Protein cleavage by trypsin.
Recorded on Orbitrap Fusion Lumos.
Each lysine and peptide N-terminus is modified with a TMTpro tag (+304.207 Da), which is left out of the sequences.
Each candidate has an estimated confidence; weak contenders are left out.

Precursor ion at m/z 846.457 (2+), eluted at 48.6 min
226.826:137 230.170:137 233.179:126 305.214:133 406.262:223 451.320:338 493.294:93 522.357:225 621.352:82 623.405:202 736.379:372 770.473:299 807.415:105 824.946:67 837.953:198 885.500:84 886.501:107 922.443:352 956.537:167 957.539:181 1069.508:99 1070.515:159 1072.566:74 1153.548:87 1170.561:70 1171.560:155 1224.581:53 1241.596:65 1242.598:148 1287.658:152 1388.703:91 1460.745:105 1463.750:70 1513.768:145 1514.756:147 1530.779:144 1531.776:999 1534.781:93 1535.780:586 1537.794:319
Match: TSQDADFTAK
Match probability: 99%
Mods: only the fixed ones
Formula: C61[13C]14H120N14[15N]4O25
Calculated monoisotopic mass: 1690.9023 Da
Backbone bonds with an ion: 9 of 9
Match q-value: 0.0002
Fragment assignments: 736.379 is b4 | 922.443 is b6 | 451.320 is y1 | 770.473 is y4 | 522.357 is y2 | 406.262 is b1 | 623.405 is y3 | 957.539 is y6 M+1 | 956.537 is y6 | 305.214 is tag ion | 807.415 is b5 | 1069.508 is b7 | 493.294 is b2 | 885.500 is y5 | 621.352 is b3 | 1170.561 is b8 | 1241.596 is b9 | 1224.581 is b9-NH3